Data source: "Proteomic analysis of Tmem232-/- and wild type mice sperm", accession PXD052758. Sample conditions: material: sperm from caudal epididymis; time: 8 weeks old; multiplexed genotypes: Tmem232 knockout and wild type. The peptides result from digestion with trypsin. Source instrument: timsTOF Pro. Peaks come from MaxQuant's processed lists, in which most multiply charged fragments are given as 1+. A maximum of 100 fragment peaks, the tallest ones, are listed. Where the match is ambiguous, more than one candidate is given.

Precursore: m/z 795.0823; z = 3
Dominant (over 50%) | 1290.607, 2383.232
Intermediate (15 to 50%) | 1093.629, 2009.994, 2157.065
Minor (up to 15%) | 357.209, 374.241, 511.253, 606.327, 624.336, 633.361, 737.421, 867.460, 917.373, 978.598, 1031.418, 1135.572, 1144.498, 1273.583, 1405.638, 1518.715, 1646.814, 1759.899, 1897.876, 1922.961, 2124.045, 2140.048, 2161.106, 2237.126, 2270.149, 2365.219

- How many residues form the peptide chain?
  20 residues.

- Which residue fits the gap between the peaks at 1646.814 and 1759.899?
  gap=113.085; residue=leucine or isoleucine (L/I); residue mass=113.084

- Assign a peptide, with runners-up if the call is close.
  IIFSYIKLDPGSRC(+57.02)ETENIK, probability 99%

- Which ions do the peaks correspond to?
  357.209 (y3-17), 374.241 (b3), 511.253 (internal IFSY), 606.327 (b5-18), 624.336 (b5), 737.421 (b6), 978.598 (b8), 1093.629 (b9), 1135.572 (y19^2), 1273.583 (y11-17), 1290.607 (y11), 1405.638 (y12), 1518.715 (y13), 1646.814 (y14), 1759.899 (y15), 1922.961 (y16), 2009.994 (b17), 2124.045 (b18), 2140.048 (y18-17), 2157.065 (y18), 2237.126 (b19), 2270.149 (y19), 2383.232 (prec)

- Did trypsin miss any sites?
  2, after K7 and R13.

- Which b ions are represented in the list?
  b3, b5, b6, b8, b9, b17, b18 and b19.

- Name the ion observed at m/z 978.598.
  That's b8 at m/z 978.598, in other words the first 8 residues (IIFSYIKL), charge 1+.

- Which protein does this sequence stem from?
  CUB and zona pellucida-like domain-containing protein 1 (Cuzd1, P70412), residues 72 to 91.